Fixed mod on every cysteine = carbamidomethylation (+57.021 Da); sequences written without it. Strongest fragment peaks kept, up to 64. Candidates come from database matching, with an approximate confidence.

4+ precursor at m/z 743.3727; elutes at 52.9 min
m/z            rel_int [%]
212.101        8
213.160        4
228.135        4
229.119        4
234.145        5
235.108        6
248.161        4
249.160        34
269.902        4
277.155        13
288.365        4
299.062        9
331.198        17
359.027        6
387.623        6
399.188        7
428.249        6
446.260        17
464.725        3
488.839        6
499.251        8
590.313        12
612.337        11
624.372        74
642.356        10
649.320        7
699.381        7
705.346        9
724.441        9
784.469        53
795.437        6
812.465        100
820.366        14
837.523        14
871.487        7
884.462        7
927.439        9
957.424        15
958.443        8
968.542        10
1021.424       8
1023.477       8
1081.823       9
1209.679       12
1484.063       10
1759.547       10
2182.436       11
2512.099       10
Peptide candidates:
1. RKEIDGLPTEAYIAVEEVHDDGSPTTK, 90%
Modified residues: none; Calculated monoisotopic mass: 2969.4618 Da; Matched intensity: 45%; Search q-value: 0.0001; Observed mass: 2969.462 Da; Residues whose order the peaks leave open: R1-D5, P8-V18, G22-S23, P24-T25, T26-K27
Peaks accounted for: 812.47 (b7) | 784.47 (a7) | 331.20 (y3-H2O) | 446.26 (y4) | 957.42 (y9) | 820.37 (y8) | 590.31 (y6) | 642.36 (b5) | 705.35 (y7) | 699.38 (b6) | 884.46 (b16-H2O^2) | 399.19 (int PTEA) | 795.44 (b7-NH3) | 428.25 (y4-H2O) | 248.16 (y2)

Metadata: Sample organism: Schistosoma mansoni. Experimental condition: material: esophageal fragment; time: adult, 45 days after mouse infection. Peptides were produced with trypsin as the protease.